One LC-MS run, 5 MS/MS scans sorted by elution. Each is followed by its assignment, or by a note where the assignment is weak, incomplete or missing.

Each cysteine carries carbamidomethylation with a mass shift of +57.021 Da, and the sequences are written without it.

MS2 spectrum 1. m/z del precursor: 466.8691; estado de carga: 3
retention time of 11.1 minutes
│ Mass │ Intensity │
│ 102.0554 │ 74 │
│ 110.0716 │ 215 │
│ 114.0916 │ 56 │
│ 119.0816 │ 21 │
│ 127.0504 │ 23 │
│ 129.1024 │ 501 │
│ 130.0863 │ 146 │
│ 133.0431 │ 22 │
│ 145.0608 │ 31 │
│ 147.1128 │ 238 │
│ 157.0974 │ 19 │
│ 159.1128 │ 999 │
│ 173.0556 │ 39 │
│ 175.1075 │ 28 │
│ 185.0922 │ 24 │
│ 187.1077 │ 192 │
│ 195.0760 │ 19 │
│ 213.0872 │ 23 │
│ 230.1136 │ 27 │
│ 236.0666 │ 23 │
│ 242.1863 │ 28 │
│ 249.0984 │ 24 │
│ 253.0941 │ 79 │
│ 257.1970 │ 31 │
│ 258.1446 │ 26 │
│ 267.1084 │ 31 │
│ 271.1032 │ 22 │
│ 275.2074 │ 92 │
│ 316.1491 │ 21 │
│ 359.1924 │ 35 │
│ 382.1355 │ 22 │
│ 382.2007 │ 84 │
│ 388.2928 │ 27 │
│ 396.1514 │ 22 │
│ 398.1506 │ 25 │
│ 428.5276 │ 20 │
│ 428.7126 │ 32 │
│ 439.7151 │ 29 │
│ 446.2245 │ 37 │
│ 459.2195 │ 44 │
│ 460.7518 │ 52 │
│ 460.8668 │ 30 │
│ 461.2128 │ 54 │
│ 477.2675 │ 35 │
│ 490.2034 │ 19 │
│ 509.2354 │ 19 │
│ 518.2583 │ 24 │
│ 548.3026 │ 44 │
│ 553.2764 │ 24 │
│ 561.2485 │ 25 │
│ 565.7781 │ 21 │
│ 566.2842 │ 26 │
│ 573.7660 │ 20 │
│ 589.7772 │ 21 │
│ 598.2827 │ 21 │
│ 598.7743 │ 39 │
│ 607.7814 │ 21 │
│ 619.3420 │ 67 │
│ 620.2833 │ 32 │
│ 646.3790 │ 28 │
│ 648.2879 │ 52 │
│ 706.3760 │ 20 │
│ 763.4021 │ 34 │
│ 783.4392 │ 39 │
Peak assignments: 129.10 [y(1)-18] | 147.11 [y(1)] | 110.07 [immonium H] | 130.09 [y(1)-17] | 253.09 [b(2)] | 102.06 [immonium E] | 620.28 [y(5)] | 460.87 [precursor-18^3] | 258.14 [y(2)-18] | 127.05 [b(2)^2] | 382.14 [b(3)] | 428.53 [y(10)^3] | 509.24 [y(8)^2]
Match: DHEYPHTNEEK
Conf.: 90%
Runners-up: none close
PTMs: none
Precursor error: +0.5 ppm
Bond coverage: 5 of 10
Order not fixed by the main ion series: Y4-H6, T7-E10

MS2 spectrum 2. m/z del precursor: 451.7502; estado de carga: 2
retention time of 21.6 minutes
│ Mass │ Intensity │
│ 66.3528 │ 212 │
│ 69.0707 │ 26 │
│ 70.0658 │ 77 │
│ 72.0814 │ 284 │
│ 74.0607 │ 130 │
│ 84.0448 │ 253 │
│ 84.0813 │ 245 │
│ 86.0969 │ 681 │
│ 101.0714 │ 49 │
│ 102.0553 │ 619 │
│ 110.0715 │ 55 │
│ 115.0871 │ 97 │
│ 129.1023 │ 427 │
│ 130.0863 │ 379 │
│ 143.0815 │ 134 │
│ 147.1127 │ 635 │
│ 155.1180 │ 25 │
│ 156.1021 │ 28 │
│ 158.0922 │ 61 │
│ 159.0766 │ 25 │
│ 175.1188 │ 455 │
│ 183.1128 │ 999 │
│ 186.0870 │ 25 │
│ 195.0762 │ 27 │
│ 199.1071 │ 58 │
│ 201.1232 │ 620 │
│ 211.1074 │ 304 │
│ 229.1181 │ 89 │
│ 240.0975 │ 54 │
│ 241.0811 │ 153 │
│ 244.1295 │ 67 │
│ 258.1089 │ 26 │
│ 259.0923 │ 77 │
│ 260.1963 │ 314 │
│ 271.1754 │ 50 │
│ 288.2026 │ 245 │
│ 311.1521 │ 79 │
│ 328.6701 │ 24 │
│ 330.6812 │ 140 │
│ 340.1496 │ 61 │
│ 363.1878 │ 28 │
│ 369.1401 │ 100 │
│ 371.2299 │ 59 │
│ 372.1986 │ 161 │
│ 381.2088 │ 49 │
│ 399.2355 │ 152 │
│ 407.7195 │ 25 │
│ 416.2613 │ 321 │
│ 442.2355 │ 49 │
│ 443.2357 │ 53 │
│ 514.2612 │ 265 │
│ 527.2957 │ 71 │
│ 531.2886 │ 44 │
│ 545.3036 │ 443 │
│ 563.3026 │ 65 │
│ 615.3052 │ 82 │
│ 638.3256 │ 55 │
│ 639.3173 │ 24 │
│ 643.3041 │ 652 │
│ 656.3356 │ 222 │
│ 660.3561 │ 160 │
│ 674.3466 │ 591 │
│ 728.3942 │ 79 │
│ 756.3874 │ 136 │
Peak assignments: 86.10 [immonium L/I] | 643.30 [b(5)] | 147.11 [y(1)] | 102.06 [immonium E] | 129.10 [y(1)-18] | 130.09 [y(1)-17] | 260.20 [y(2)] | 514.26 [b(4)] | 84.04 [immonium E-18] | 84.08 [immonium K-17] | 399.24 [b(3)] | 756.39 [b(6)] | 615.31 [a(5)] | 728.39 [a(6)] | 371.23 [y(3)-18] | 443.24 [precursor-17^2]
Match: RLEDEIK
Conf.: 90%
Runners-up: none close
PTMs: none
Precursor error: -1.2 ppm
Bond coverage: 4 of 6
Order not fixed by the main ion series: R1-E3

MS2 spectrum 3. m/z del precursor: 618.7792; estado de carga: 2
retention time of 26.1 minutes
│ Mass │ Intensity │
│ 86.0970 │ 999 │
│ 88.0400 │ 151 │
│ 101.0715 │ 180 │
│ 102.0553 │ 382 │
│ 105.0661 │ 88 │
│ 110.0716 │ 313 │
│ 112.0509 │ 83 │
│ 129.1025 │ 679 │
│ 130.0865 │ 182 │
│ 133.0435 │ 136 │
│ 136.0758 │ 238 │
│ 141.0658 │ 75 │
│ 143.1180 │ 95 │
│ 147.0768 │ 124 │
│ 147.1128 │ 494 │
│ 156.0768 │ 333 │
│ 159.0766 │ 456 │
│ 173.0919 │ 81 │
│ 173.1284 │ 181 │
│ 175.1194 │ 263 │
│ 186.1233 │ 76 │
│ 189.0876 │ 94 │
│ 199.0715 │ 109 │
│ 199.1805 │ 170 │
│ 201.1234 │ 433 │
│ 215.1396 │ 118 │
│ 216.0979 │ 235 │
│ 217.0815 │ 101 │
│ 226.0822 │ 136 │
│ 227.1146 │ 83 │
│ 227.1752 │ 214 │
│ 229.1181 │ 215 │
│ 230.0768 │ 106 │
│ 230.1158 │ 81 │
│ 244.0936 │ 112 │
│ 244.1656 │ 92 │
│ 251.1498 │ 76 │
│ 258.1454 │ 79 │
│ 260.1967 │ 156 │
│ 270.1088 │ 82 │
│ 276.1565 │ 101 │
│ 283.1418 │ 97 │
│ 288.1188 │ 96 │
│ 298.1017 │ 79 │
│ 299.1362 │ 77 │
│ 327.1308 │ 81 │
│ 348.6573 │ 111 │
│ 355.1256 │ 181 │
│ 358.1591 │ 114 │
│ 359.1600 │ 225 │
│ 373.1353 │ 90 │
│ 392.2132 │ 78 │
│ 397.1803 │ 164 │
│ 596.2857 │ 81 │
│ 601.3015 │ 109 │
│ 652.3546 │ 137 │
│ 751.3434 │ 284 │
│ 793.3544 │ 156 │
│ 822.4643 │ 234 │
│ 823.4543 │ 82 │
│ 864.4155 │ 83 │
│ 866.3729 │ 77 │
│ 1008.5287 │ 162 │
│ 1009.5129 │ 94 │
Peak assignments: 86.10 [immonium L/I] | 129.10 [y(1)-18] | 147.11 [y(1)] | 201.12 [y(2)-17] | 102.06 [a(1)] | 751.34 [y(7)] | 216.10 [a(2)] | 130.09 [y(1)-17] | 355.13 [b(3)-18] | 226.08 [b(2)-18] | 244.09 [b(2)] | 373.14 [b(3)] | 864.42 [y(8)] | 392.21 [y(4)]
Match: ENEINNMSSAK
Conf.: 99%
Runners-up: none close
PTMs: none
Precursor error: -1.1 ppm
Bond coverage: 5 of 10
Order not fixed by the main ion series: E1-N2, N5-M7, S8-A10

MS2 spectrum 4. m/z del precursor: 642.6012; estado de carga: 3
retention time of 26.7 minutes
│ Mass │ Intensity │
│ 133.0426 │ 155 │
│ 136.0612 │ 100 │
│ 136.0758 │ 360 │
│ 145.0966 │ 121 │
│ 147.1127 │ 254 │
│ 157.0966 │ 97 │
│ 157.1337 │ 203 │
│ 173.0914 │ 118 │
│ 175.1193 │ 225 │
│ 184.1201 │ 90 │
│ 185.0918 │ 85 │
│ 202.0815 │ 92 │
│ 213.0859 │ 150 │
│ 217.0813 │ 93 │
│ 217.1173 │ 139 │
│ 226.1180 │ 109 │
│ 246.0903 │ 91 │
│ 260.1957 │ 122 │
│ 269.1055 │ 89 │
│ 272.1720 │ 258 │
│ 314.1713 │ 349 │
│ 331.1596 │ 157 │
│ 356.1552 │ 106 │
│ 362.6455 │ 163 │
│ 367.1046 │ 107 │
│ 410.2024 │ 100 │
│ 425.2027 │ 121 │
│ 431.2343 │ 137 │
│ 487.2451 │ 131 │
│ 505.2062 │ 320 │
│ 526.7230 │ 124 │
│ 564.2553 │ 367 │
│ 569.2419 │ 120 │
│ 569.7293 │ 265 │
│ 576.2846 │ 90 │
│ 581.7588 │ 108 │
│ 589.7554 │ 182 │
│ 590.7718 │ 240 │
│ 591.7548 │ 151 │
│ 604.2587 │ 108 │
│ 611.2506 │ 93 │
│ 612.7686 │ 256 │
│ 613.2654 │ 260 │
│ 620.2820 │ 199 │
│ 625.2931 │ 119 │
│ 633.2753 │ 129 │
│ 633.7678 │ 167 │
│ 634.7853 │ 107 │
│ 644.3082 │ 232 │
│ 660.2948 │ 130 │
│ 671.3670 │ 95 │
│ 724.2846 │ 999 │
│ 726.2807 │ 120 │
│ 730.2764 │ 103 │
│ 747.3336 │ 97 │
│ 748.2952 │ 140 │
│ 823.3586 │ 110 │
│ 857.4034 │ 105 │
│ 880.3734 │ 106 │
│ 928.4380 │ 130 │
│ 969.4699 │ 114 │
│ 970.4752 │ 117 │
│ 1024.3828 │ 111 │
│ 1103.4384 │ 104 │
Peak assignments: 724.28 [y(6)] | 564.26 [y(5)] | 175.12 [y(1)] | 589.76 [y(11)^2] | 362.65 [y(6)^2] | 133.04 [immonium C(cam)] | 748.30 [b(7)] | 145.10 [a(2)] | 173.09 [b(2)] | 823.36 [y(7)] | 356.16 [int(PSNG)] | 880.37 [y(8)] | 1103.44 [b(11)] | 730.28 [b(7)-18]
Match: TASCQAEPSNGVCGTCAR
Conf.: 90%
Runners-up: none close
PTMs: only the fixed ones
Precursor error: -0.4 ppm
Bond coverage: 7 of 17
Order not fixed by the main ion series: T1-A2, S3-E7, P8-N10, G14-A17

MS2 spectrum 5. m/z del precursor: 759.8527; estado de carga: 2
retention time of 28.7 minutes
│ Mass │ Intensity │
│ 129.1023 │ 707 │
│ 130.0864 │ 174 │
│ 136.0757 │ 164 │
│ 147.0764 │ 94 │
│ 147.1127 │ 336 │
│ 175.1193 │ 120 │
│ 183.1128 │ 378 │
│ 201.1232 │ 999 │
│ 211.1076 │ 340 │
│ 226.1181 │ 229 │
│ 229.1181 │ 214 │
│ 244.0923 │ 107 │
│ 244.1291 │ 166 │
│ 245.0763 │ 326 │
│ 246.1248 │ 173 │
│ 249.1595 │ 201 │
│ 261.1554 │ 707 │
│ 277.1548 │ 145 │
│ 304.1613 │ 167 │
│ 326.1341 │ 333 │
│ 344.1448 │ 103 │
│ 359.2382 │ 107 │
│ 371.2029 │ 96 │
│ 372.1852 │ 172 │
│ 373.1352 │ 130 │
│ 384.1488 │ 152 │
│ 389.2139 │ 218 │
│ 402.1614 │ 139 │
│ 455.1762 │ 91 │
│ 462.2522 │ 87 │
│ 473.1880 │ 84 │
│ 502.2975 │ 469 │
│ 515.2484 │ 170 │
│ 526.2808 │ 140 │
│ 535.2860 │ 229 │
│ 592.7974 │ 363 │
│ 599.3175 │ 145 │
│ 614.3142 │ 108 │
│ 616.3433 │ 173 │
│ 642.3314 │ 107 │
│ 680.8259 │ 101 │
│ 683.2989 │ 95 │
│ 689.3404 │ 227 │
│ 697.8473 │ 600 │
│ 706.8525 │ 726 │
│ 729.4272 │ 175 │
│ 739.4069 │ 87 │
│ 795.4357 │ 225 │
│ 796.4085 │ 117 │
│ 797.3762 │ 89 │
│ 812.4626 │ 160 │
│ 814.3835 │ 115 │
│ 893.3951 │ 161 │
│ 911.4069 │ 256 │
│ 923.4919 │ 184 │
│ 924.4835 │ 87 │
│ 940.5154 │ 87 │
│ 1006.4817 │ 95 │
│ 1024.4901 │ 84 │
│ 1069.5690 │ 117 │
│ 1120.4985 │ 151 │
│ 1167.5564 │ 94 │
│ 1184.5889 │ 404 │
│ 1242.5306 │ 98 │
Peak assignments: 129.10 [y(1)-18] | 147.11 [y(1)] | 249.16 [a(2)] | 130.09 [y(1)-17] | 136.08 [immonium Y] | 277.15 [b(2)] | 1242.53 [y(11)]
Match: YLAEYSSGEDKEK
Conf.: 60%
Runners-up: another sequence or form, probability 40%

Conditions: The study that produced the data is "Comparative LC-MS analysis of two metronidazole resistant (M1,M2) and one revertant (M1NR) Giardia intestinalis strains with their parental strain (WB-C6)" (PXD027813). Organism: Giardia lamblia ATCC 50803. Trophozoites grown to 80% confluence in TYI-S-33, PBS-washed pellets lysed in octyl glucopyranoside/6 M urea, reduced, alkylated, on-filter trypsin digest; label-free 150 min C18 reversed-phase gradient on Q Exactive Plus Orbitrap. The sample: material: trophozoite cells; medium: TYI-S-33; strain: WB-C6; genotype: parental, metronidazole sensitive. Digest: trypsin. Spectra from Q Exactive Plus, fragmentation method HCD.